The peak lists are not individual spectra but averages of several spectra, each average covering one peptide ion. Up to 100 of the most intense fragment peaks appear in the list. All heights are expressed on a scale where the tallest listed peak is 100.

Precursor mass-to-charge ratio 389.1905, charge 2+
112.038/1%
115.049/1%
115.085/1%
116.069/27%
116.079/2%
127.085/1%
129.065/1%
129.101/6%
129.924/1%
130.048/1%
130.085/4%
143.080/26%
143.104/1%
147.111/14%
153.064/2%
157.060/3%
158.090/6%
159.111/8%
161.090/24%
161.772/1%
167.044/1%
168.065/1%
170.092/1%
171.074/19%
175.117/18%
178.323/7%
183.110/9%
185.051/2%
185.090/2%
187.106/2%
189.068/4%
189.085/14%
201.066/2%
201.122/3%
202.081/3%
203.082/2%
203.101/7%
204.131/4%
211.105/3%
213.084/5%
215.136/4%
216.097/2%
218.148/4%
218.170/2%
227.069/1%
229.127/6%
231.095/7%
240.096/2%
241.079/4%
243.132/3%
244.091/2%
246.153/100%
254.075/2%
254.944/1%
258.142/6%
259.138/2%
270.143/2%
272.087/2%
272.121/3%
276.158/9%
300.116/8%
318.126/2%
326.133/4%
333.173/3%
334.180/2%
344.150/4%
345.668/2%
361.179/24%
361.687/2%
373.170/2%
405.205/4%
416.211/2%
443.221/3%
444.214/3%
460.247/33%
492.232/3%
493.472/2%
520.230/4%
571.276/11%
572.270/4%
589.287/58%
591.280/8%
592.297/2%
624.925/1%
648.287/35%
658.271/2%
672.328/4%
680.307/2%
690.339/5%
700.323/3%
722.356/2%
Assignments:
m/z 158.090: y1-NH3
m/z 161.090: a2
m/z 171.074: b2-H2O
m/z 175.117: y1
m/z 189.085: b2
m/z 203.101: internal TE-CO
m/z 213.084: internal TE-H2O
m/z 229.127: y2-NH3
m/z 231.095: internal TE
m/z 246.153: y2
m/z 300.116: b3-H2O
m/z 318.126: b3
m/z 344.150: y3-NH3
m/z 345.668: y6++
m/z 361.179: y3
m/z 443.221: y4-NH3
m/z 460.247: y4
m/z 571.276: y5-H2O
m/z 572.270: y5-H2O M+1
m/z 589.287: y5
m/z 672.328: y6-H2O
m/z 690.339: y6
Peptide call: STEVDAR
Confidence: near certain, 99%
Calculated mass: 776.3664 Da
Matched intensity: 56%
Order taken from the database: none

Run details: Sample source (organism): Escherichia coli. These are HCD spectra.